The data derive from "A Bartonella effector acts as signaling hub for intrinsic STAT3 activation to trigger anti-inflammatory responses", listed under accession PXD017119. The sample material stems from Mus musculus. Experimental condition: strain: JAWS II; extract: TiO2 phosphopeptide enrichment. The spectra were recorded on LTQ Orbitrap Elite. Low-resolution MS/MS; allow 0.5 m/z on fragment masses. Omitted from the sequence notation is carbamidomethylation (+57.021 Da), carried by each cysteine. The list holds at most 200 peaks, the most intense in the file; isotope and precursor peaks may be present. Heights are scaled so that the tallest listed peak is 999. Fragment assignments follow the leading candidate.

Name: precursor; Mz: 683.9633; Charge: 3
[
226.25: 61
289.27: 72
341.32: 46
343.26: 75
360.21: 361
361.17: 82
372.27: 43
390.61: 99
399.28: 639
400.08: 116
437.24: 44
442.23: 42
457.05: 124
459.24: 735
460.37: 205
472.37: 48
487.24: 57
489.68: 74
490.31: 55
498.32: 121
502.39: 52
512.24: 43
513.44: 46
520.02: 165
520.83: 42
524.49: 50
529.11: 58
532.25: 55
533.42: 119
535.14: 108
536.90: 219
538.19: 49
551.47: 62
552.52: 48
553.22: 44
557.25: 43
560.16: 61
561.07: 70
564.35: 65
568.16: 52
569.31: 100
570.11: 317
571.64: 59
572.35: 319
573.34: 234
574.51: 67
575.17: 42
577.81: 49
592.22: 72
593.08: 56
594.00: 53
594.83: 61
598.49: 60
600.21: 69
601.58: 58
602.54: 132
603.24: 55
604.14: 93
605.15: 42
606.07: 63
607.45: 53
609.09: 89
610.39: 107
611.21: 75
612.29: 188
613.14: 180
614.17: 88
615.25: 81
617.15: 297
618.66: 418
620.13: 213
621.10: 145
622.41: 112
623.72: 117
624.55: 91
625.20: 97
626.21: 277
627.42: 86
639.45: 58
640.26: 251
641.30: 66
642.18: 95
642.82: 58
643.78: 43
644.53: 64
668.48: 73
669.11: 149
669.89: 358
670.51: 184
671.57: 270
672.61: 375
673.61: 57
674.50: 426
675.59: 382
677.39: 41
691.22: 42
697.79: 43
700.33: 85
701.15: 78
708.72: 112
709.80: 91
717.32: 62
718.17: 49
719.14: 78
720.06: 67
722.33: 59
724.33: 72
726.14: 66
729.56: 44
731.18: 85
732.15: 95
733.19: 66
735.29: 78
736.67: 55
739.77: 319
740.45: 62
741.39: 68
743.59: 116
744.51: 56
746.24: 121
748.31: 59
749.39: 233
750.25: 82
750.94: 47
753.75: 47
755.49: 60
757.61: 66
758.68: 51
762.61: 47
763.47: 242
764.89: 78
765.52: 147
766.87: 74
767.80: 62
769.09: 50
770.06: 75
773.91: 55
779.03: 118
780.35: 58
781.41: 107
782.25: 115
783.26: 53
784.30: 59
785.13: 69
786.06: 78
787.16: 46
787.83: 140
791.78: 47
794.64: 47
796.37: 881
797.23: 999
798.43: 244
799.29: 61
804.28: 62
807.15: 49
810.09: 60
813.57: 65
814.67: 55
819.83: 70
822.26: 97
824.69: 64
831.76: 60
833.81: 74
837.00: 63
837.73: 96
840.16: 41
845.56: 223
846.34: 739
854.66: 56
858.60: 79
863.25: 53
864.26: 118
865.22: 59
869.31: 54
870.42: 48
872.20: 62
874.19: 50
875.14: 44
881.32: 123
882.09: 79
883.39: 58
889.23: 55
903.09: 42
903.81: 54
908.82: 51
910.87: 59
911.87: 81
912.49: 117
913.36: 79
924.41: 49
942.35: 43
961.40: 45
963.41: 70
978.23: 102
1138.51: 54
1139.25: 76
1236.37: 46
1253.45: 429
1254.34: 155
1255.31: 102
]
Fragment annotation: y(3) at 360.21, y(4) at 459.24, y(5) at 572.35, y(6) at 700.33, y(7)++ at 399.28, y(8) at 912.49, y(8)++ at 457.05, y(9)++ at 536.90, b(4) at 535.14, b(7) at 864.26, b(9)++ at 570.11, b(10) at 1253.45, b(12)++ at 739.77, b(13)++ at 796.37, b(15)++ at 881.32, b(6) or y(13)-H2O++ at 749.39, b(14)++ or b(7)-H2O at 846.34, y(3) isotope at 361.17, y(4) isotope at 460.37, b(7) isotope at 865.22, y(8) isotope at 913.36, b(10) isotope at 1254.34
Sequence: NPCYVDDNCDPQIVANR
Assignment confidence: 99%
Error: +0.0 ppm; Explained intensity: 28%; Bonds covered: 10 of 16; Protein's organism: Mus musculus; Observed mass: 2048.868 Da; Order taken from the database: N1-Y4, V5-D7, N16-R17